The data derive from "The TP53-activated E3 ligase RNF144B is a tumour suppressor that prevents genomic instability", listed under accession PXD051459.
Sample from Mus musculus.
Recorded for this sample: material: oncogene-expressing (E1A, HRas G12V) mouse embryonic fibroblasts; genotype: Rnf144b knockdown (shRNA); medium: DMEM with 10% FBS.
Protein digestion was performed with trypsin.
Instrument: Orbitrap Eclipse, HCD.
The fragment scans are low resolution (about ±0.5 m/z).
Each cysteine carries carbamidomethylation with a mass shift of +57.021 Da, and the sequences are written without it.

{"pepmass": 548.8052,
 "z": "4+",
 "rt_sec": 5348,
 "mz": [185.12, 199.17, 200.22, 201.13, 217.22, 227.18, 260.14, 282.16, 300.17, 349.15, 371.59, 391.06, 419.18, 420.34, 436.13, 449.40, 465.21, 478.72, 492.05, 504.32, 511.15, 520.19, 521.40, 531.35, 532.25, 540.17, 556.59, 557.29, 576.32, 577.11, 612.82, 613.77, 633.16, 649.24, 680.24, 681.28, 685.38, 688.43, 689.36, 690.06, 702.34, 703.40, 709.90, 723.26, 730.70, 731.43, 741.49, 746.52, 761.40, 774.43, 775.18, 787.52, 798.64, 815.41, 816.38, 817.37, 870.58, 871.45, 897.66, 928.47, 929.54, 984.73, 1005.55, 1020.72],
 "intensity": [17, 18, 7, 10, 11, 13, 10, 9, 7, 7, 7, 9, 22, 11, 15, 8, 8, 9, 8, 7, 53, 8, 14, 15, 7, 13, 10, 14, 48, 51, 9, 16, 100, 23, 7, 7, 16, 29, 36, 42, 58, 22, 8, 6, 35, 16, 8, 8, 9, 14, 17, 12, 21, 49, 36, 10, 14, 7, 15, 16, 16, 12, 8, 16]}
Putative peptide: RFDEPGLILMGFKPTVMLK
How sure: 0.99
Mods: none | Mass error: +0.9 ppm | Explained intensity: 39% | Cleavages seen: 9 of 18 | Neutral mass: 2191.192 Da | Order not fixed by the main ion series: R1-D3, E4-P5, G11-K13, P14-M17, L18-K19
Fragment annotation:
260.14 y2
419.18 b3
511.15 y9++
520.19 a4
521.40 b9++
576.32 y10++
633.16 y11++
688.43 y6
702.34 b6
703.40 b6 iso1
774.43 y14++
815.41 b7
928.47 b8
1020.72 y9